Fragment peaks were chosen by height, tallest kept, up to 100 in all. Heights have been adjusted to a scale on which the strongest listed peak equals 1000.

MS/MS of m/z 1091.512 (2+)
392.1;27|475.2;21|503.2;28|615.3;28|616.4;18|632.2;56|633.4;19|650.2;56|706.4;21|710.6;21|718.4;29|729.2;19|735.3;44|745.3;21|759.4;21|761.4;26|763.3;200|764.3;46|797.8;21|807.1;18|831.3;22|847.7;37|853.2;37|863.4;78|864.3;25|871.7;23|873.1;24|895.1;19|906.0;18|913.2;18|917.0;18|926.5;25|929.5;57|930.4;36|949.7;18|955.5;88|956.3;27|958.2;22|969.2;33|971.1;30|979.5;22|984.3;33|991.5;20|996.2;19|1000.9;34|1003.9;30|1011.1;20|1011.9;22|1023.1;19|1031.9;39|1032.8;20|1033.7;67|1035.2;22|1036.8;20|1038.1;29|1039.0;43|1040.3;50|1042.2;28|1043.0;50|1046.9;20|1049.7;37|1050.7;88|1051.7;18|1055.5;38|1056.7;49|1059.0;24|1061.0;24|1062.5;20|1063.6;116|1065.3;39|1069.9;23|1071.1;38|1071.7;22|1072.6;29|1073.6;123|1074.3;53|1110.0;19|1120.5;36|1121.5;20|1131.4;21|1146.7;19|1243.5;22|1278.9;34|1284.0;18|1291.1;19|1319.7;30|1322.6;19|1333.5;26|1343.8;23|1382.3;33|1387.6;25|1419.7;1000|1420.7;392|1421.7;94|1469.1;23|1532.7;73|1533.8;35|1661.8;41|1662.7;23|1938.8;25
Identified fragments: 615.3 = y5; 863.4 = y7; 1120.5 = y10; 1419.7 = y13; 1532.7 = y14; 1661.8 = y15; 650.2 = b5; 763.3 = b6; 1062.5 = b9; 1319.7 = b12; 1938.8 = b17; 503.2 = b4-H2O; 632.2 = b5-H2O; 929.5 = b8-H2O; 1131.4 = b10-H2O; 735.3 = a6; 764.3 = b6 13C; 864.3 = y7 13C; 930.4 = b8-H2O 13C; 1533.8 = y14 13C; 1662.7 = y15 13C
Proposed peptide: EEYVEIPSDSGITFNEQPK
Chance of being right: 99%
Mods: none
Bonds covered: 7 of 18
Stretches of unproven order: E1-V4, P7-D9, S10-I12, T13-F14, N15-Q17, P18-K19

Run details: The protease here was trypsin. Fragmentation used: CID. Fragment m/z values are accurate only to about 0.5.